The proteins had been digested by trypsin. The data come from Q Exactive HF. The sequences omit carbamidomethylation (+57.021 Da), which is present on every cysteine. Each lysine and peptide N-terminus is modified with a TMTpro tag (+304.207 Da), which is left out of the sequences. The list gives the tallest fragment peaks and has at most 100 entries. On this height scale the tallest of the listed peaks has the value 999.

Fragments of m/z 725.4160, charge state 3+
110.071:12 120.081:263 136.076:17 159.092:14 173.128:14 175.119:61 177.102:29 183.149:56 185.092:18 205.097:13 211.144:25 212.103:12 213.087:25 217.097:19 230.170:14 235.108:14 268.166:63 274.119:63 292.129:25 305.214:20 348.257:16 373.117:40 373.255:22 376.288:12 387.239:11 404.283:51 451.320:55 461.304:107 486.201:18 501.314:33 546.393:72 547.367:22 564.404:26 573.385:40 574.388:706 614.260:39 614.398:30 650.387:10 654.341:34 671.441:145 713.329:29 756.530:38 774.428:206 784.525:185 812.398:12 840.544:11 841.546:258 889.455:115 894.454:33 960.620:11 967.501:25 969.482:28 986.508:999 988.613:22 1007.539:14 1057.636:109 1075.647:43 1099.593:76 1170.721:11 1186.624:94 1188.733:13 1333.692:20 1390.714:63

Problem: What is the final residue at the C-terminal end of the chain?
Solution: Arginine (R)

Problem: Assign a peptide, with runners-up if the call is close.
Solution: {"VGLPIGFSLPDCLQVVR": "99%"}

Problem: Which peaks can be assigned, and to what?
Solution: 175.119 y1+; 373.255 y3+; 501.314 y4+; 614.398 y5+; 774.428 y6+; 889.455 y7+; 986.508 y8+; 1099.593 y9+; 1186.624 y10+; 1333.692 y11+; 1390.714 y12+; 404.283 b1+; 461.304 b2+; 574.388 b3+; 671.441 b4+; 784.525 b5+; 841.546 b6+; 988.613 b7+; 1075.647 b8+; 1188.733 b9+; 969.482 y8-NH3+; 1057.636 b8-H2O+; 1170.721 b9-H2O+; 376.288 a1+; 546.393 a3+; 756.530 a5+; 960.620 a7+; 177.102 internal GF-CO; 183.149 internal LP-CO; 185.092 internal PD-CO; 205.097 internal GF; 211.144 internal LP; 213.087 internal PD; 217.097 internal FS-H2O; 235.108 internal FS; 268.166 internal GLP; 274.119 internal GFS-H2O; 292.129 internal GFS; 373.117 internal PDC; 486.201 internal LPDC; 614.260 internal PDCLQ; 713.329 internal PDCLQV; 120.081 Imm-F; 305.214 cleaved tag

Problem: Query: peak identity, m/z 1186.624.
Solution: What appears at m/z 1186.624 is y10+, namely the last 10 residues (SLPDCLQVVR), charge 1+.